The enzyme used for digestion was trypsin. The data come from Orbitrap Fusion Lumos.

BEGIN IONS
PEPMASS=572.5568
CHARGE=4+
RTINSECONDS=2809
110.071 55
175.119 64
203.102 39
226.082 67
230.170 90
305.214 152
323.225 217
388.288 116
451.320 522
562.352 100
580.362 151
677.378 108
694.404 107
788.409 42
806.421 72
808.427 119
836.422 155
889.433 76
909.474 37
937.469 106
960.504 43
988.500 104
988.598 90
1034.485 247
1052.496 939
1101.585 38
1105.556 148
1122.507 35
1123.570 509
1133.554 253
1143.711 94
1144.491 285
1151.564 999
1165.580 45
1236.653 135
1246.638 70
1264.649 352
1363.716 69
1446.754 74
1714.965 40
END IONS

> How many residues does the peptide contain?
15 amino acid residues.

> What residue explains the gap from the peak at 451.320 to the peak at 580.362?
The gap comes to 129.042. The residue that fits is glutamate (E), residue mass 129.043.

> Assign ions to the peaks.
110.071 imm. H; 305.214 whole tag; 451.320 y1; 562.352 y2-H2O; 580.362 y2; 677.378 y3-NH3; 694.404 y3; 788.409 b12-H2O^2; 806.421 y4-NH3; 808.427 a5; 836.422 b5; 909.474 a6; 937.469 b6; 1034.485 b7-H2O; 1052.496 b7; 1123.570 a8; 1133.554 b8-H2O; 1151.564 b8; 1236.653 a9; 1246.638 b9-H2O; 1264.649 b9; 1363.716 b10; 1446.754 b11-H2O

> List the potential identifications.
[+304.2071]-YGSSHTDVIVTENEK[+304.2071]
How sure: firm

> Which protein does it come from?
Delta-1-pyrroline-5-carboxylate synthase (Aldh18a1, Q9Z110), residues 691 to 705.

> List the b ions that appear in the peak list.
b5, b6, b7, b8, b9 and b10.

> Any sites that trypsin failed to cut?
Missed cleavages: none.